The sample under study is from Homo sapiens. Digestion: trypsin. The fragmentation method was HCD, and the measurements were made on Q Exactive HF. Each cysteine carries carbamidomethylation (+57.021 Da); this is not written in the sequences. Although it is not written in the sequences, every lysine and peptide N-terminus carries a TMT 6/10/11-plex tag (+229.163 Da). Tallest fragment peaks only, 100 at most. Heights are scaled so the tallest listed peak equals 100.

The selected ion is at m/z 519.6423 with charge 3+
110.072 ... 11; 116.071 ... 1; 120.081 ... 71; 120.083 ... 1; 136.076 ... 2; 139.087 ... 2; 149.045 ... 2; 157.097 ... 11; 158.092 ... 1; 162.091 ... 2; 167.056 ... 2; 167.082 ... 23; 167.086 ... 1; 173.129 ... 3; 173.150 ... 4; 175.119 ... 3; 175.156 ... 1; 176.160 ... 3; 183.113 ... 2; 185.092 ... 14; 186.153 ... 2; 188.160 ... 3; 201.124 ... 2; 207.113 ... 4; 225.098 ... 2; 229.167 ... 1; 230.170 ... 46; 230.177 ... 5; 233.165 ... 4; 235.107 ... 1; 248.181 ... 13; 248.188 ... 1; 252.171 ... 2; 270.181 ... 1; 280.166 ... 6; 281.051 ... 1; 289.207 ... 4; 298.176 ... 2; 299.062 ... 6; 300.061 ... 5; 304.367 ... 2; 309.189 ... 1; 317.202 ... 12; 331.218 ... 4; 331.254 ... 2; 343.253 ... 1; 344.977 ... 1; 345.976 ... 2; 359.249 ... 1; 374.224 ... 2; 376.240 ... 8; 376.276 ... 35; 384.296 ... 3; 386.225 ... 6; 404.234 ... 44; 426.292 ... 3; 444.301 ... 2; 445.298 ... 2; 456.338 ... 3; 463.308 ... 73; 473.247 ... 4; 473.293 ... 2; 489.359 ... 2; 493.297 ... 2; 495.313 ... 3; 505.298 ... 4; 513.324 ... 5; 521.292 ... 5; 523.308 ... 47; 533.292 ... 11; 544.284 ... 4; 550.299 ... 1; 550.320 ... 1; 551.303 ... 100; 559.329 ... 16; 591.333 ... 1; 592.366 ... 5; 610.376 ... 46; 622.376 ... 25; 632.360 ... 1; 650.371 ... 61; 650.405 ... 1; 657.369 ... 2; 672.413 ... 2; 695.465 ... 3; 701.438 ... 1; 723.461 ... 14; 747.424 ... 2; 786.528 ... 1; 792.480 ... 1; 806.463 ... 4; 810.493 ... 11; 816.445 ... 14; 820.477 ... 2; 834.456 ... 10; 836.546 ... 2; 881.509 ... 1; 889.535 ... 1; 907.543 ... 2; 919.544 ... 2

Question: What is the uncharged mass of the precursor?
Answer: Neutral mass = 3 × (m/z − 1.00728) = 1555.905 Da.

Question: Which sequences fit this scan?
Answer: SSFVPSLFSK (confidence 0.99)

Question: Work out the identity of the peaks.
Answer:
mz,ion
376.276,y1
463.308,y2
610.376,y3
723.461,y4
810.493,y5
907.543,y6
317.202,b1
404.234,b2
551.303,b3
650.371,b4
747.424,b5
834.456,b6
359.249,y1-NH3
445.298,y2-H2O
592.366,y3-H2O
792.480,y5-H2O
889.535,y6-H2O
386.225,b2-H2O
533.292,b3-H2O
632.360,b4-H2O
816.445,b6-H2O
289.207,a1
376.240,a2
523.308,a3
622.376,a4
806.463,a6
157.097,int(PS-CO)
167.082,int(PS-H2O)
173.129,int(SL-CO)
183.113,int(SL-H2O)
185.092,int(PS)
201.124,int(SL)
207.113,int(SF-CO)
235.107,int(SF)
280.166,int(PSL-H2O)
298.176,int(PSL)
120.081,imm F
230.170,whole tag

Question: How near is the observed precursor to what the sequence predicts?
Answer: m/z calculated: 519.6411. Resulting error: +2.2 ppm.